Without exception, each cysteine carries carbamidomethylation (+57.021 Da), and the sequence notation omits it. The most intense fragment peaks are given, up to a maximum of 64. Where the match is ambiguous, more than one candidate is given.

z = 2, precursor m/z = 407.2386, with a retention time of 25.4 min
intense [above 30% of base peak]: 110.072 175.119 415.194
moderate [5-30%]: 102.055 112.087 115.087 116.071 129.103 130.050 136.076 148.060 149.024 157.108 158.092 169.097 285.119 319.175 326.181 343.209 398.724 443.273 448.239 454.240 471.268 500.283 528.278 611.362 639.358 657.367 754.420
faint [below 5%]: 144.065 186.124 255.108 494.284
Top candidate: no confident match

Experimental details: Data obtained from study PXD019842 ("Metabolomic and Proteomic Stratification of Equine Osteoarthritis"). The sample was sourced from Equus caballus. Sample conditions: material: synovial fluid; extract: ProteoMiner depleted. Cleavage enzyme: trypsin. Which instrument? Q Exactive.